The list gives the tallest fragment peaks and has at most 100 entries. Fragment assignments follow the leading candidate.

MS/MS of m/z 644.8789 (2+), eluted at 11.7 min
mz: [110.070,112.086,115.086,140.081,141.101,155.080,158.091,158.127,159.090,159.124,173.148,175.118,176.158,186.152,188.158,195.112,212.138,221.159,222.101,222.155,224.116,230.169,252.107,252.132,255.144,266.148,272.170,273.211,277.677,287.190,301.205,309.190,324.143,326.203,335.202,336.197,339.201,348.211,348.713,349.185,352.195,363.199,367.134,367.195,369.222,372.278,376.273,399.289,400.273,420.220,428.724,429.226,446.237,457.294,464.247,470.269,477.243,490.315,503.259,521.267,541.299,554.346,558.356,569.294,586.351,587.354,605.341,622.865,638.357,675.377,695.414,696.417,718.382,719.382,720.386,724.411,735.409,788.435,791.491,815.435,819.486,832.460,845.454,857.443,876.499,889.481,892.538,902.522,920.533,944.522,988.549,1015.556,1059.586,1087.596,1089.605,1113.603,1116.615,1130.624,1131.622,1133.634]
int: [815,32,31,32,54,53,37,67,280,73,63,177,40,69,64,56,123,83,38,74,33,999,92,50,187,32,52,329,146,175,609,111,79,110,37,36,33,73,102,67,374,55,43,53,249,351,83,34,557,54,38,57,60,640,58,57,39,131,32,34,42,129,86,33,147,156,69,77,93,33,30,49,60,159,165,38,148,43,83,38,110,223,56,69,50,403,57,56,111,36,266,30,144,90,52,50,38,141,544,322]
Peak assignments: {"175.118": "y1 +R", "272.170": "y2 +P", "369.222": "y3 +P", "470.269": "y4 +T", "638.357": "y6 +PA", "735.409": "y7 +P", "832.460": "y8 +P", "889.481": "y9 +G", "988.549": "y10 +V", "301.205": "b1 +(+229.16)-A", "400.273": "b2 +V", "457.294": "b3 +G", "554.346": "b4 +P", "819.486": "b7 +PPA", "920.533": "b8 +T", "158.091": "y1-17", "255.144": "y2-17", "352.195": "y3-17", "718.382": "y7-17", "815.435": "y8-17", "902.522": "b8-18", "273.211": "a1", "372.278": "a2", "791.491": "a7", "892.538": "a8", "155.080": "int. GP", "195.112": "int. PP", "252.132": "int. GPP", "266.148": "int. PPA", "349.185": "int. GPPP", "363.199": "int. PPPA", "367.195": "int. PPAT", "464.247": "int. PPPAT", "112.086": "imm. R-17", "230.169": "cleaved tag"}
Peptide call: (+229.16)-AVGPPPATPPR
ID confidence: 0.99
Also possible: nothing close
Error: -5.4 ppm
Cleavages seen: 9 of 10
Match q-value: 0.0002
Order not fixed by the main ion series: P6-A7

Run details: Protease used: trypsin. MS2 fragmentation method: HCD.